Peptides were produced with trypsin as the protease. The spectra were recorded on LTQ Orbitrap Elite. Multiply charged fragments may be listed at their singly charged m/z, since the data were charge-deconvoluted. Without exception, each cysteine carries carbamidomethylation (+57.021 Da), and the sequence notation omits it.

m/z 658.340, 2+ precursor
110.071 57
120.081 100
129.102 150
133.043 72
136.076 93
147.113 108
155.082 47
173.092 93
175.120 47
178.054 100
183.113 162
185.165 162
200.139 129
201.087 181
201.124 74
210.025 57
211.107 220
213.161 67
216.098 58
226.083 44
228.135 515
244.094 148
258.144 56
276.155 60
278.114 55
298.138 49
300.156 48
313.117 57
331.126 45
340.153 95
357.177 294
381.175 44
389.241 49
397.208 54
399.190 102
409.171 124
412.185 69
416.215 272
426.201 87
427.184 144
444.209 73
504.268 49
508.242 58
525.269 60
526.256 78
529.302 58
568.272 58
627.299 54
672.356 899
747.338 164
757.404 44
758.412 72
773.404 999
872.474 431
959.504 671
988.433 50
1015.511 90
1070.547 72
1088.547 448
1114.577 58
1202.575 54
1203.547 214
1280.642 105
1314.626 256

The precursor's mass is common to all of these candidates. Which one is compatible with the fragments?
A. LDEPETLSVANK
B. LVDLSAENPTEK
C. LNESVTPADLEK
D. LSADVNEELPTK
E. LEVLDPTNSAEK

Option C, LNESVTPADLEK. b and y ions matched to peaks: 2 for A, 4 for B, 12 for C, 3 for D and 3 for E.

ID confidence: 99%
Ion assignments:
- 773.404: y7
- 672.356: y6
- 959.504: y9
- 228.135: b2
- 1088.547: y10
- 872.474: y8
- 357.177: b3
- 416.215: a4
- 211.107: b2-17
- 183.113: internal VT-18
- 129.102: y1-18
- 244.094: internal NE
- 427.184: b4-17
- 200.139: a2
- 147.113: y1
- 340.153: b3-17
- 426.201: b4-18
- 526.256: b5-17
- 201.124: internal VT
- 444.209: b4
- 525.269: b5-18
- 276.155: y2
- 216.098: internal NE-28
- 313.117: internal NES-18
- 258.144: y2-18
- 627.299: b6-17
- 397.208: internal PADL
- 504.268: y4
- 389.241: y3
- 300.156: internal ADL
- 331.126: internal NES
- 226.083: internal NE-18